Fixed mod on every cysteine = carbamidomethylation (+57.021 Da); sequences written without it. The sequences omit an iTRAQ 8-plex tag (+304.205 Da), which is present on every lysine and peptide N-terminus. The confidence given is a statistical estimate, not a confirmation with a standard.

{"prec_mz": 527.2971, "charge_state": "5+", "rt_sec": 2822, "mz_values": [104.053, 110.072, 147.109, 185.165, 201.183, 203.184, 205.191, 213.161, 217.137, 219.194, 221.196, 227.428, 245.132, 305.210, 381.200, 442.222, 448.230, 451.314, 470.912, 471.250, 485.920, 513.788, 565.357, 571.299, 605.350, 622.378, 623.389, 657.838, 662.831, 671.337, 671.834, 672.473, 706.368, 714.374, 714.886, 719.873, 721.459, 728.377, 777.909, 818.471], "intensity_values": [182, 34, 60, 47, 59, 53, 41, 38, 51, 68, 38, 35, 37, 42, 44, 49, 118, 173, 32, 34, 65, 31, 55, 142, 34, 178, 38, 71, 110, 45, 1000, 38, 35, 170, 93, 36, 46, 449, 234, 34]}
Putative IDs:
  ELRDHADSNIVIMLVGNK (firm)
Mods: only the fixed ones | Chemical formula: C100[13C]14H194N32[15N]2O34S | Monoisotopic mass: 2631.4628 Da | Mass error: -5.2 ppm | Intensity explained: 77% | Backbone bonds with an ion: 10 of 17 | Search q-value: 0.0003 | Precursor neutral mass: 2631.449 Da | Order not shown by the fragments: E1-D4, H5-A6, S8-N9, I12-L14
Fragment matches: [(451.314, "y1+"), (565.357, "y2+"), (622.378, "y3+"), (721.459, "y4+"), (818.471, "b4+"), (513.788, "b6++"), (571.299, "b7++"), (381.200, "b7+++"), (671.834, "b9++"), (448.230, "b9+++"), (728.377, "b10++"), (485.920, "b10+++"), (777.909, "b11++"), (605.350, "y3-NH3+"), (662.831, "b9-H2O++"), (719.873, "b10-NH3++"), (185.165, "internal IV-CO"), (213.161, "internal IV"), (217.137, "internal IM-CO"), (245.132, "internal IM"), (104.053, "imm(M)"), (110.072, "imm(H)"), (305.210, "tag ion")]

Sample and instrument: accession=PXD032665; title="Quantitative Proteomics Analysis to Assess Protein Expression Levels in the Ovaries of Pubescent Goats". The biological material was derived from Capra hircus. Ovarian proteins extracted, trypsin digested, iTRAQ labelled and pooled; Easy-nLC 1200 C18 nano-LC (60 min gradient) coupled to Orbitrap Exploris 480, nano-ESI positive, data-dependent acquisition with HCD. Experimental condition: strain: Anhui white goat; material: ovary; itraq mix: prepubertal and pubertal ovaries. Protease for the digest: trypsin.